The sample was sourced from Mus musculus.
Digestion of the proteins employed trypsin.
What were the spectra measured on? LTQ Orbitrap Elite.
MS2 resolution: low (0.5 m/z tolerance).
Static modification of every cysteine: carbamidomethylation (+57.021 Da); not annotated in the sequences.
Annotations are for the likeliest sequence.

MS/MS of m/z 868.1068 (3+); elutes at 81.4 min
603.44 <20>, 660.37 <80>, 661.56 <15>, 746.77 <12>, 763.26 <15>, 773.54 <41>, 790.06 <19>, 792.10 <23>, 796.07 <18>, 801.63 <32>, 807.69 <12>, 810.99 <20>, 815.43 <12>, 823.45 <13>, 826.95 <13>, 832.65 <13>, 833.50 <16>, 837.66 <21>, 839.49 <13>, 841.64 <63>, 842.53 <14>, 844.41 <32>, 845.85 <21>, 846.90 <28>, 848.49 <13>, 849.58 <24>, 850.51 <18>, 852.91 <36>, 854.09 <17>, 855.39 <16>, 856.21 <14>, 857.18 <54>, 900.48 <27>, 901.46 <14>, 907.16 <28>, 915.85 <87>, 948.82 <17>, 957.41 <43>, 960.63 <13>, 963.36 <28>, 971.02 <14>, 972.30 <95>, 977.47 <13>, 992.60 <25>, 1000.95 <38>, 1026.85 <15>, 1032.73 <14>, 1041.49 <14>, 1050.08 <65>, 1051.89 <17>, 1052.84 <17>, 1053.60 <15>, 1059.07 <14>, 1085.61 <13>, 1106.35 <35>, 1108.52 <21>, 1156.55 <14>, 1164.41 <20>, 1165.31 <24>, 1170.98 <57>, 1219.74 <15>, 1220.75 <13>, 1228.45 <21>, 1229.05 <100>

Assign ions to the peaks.
603.44,y5
660.37,y6 +G
773.54,y7 +L
844.41,y8 +A
957.41,y17(2+)
992.60,y18(2+) +A
1106.35,y20(2+) +LN
1170.98,y21(2+) +E
915.85,b16(2+)
1000.95,b18(2+) +LG
1229.05,b22(2+)
972.30,b17(2+) or y9
661.56,y6 13C

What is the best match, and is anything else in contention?
DFELNALNARIEDEQALGSQLQK
Probability correct: 99%

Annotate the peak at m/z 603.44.
Identity of m/z 603.44: y5 - the last 5 residues (SQLQK), charge 1+.

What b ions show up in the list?
b16, b18 and b22.